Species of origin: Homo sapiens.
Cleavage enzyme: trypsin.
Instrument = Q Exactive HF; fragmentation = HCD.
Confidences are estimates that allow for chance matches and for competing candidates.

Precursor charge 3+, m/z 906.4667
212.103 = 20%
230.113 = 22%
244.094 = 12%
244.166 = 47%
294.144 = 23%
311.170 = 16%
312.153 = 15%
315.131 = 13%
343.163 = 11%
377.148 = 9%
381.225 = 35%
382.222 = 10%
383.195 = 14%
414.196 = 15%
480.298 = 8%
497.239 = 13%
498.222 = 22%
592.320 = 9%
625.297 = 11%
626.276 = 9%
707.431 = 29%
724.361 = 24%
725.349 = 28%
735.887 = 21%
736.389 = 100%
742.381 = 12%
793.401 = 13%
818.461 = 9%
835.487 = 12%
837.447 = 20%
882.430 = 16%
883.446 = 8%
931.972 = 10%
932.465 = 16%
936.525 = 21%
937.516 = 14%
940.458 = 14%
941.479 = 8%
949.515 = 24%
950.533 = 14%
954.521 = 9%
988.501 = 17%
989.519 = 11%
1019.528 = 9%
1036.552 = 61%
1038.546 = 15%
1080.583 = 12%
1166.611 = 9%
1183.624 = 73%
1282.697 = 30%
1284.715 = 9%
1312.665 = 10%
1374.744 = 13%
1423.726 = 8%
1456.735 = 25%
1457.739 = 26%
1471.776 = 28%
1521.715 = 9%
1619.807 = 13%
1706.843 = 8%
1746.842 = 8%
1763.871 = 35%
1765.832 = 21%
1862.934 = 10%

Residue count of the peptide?
The peptide has 25 residues.

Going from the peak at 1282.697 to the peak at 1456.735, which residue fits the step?
It works out to 174.038, which fits cysteine (C) with propionamide (residue mass 174.046).

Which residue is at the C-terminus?
It is lysine (K).

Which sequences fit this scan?
QTVADQVLVGSYC(+71.04)VFSNQGGLVHPK, 90%

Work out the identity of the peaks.
1183.624 -> y11, 1036.552 -> y10, 244.166 -> y2, 1763.871 -> y16, 381.225 -> y3, 1282.697 -> y12, 707.431 -> y7, 725.349 -> b7-17, 1457.739 -> y13 13C, 1456.735 -> y13, 724.361 -> b7-18, 949.515 -> y9, 498.222 -> b5-17, 230.113 -> b2, 936.525 -> b9-18, 837.447 -> b8-18, 212.103 -> b2-18, 988.501 -> y18^2, 932.465 -> y17^2 13C, 311.170 -> b3-18, 882.430 -> y16^2, 312.153 -> b3-17, 383.195 -> b4-17, 937.516 -> b9-17, 497.239 -> b5-18, 1619.807 -> y14, 315.131 -> int(ADQ), 244.094 -> int(DQ), 1080.583 -> b11-18, 742.381 -> b7, 835.487 -> y8, 625.297 -> b6-18, 343.163 -> int(DQV), 931.972 -> y17^2, 1862.934 -> y17, 1166.611 -> y11-17, 1019.528 -> y10-17, 592.320 -> y11^2, 818.461 -> y8-17, 626.276 -> b6-17, 954.521 -> b9, 1746.842 -> y16-17, 480.298 -> y4, 1706.843 -> y15

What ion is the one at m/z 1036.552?
m/z 1036.552 is y10: the last 10 residues (SNQGGLVHPK), charge 1+.

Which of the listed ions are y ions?
y2, y3, y4, y7, y8, y9, y10, y11, y12, y13, y14, y15, y16, y17 and y18.

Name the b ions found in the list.
b2, b7 and b9.